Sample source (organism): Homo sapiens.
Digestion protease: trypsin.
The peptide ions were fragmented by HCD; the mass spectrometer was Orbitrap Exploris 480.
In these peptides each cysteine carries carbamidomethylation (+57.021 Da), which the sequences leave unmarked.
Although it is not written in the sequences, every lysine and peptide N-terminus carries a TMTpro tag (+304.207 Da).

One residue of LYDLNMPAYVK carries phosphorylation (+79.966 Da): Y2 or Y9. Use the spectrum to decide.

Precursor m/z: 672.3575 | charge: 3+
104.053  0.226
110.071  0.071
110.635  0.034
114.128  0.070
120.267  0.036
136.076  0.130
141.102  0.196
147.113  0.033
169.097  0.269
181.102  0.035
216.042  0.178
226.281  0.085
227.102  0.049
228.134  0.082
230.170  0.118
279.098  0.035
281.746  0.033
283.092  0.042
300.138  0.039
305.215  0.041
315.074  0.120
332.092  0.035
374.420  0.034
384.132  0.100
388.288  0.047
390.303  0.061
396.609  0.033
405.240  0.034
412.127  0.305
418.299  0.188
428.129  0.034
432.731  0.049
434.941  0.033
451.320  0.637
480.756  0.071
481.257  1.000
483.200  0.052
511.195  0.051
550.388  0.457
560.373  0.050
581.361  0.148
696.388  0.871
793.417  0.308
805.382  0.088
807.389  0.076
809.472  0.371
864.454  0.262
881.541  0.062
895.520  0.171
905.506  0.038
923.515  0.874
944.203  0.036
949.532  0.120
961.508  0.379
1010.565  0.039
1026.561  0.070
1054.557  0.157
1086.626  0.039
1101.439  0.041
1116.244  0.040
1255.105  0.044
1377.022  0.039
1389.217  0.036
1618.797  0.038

Placement on Y9 fits y5^2+ at 481.257, b3 at 696.388 and b5 at 923.515; placement on Y2 does not. Y9 is the site: LYDLNMPAY[Phospho]VK.

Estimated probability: 0.99
Ions assigned: [(104.05, "Imm-M"), (136.08, "Imm-Y"), (141.10, "internal PA-CO"), (169.10, "internal PA"), (216.04, "Imm-Y(ph)"), (228.13, "internal LN"), (279.10, "internal YD"), (300.14, "internal MPA"), (305.22, "cleaved tag"), (315.07, "internal AY[Phospho]"), (390.30, "a1"), (412.13, "internal PAY[Phospho]"), (418.30, "b1"), (432.73, "y4^2+"), (451.32, "y1"), (481.26, "y5^2+"), (511.20, "internal PAY[Phospho]V"), (550.39, "y2"), (581.36, "b2"), (696.39, "b3"), (793.42, "y3"), (809.47, "b4"), (864.45, "y4"), (895.52, "a5"), (905.51, "b5-H2O"), (923.52, "b5"), (961.51, "y5"), (1026.56, "a6"), (1054.56, "b6")]